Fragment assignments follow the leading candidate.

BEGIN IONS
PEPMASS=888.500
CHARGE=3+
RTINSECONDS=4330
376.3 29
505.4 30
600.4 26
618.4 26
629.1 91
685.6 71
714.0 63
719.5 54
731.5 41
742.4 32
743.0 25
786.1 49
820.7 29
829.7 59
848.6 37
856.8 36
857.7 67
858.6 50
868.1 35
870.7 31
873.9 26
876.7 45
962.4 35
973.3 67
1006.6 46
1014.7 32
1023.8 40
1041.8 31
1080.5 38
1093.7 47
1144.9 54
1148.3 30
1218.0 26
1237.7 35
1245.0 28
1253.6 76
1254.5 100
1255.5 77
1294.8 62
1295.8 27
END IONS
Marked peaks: 376.3 -> y1 | 505.4 -> y2 | 600.4 -> b9^2 or y3-18 | 618.4 -> y3 | 629.1 -> b10^2 | 685.6 -> b11^2 | 714.0 -> b12^2 | 719.5 -> y4 | 731.5 -> b3 | 742.4 -> b13^2 | 786.1 -> b14^2 | 820.7 -> b15-18^2 | 829.7 -> b15^2 | 848.6 -> y5 | 973.3 -> b18^2 | 1006.6 -> y7 | 1023.8 -> b19^2 | 1041.8 -> b7 | 1080.5 -> b20^2 | 1093.7 -> y8 | 1144.9 -> b21^2 | 1237.7 -> y10 | 1294.8 -> y11 | 1295.8 -> y11 M+1
Ranking:
1. [+229.1629]-GSK[+229.1629]PGGVGTGLGGSSGTETLEK[+229.1629] [99%]
Modified residues: a TMT 6/10/11-plex tag on the N-terminus, a TMT 6/10/11-plex tag on K3 and a TMT 6/10/11-plex tag on K22
Molecular formula: C105[13C]12H198N27[15N]3O39
Source protein: OTU domain-containing protein 7B (OTUD7B, Q6GQQ9)
Organism: Homo sapiens
Stretches of unproven order: G1-K3, P4-V7, G8-G10, G16-T17

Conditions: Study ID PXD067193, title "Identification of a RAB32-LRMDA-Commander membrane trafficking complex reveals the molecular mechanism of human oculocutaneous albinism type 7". Taxonomy: Homo sapiens. The sample: material: GFP-trap pulldown from cultured cells; treatment: GFP-trap pull-down; method: TMT 10plex, high-pH fractionated, SPS-MS3, Proteome Discoverer result file. Proteins were digested with trypsin. Fragmentation = CID. Expect fragment mass errors of up to 0.5 m/z.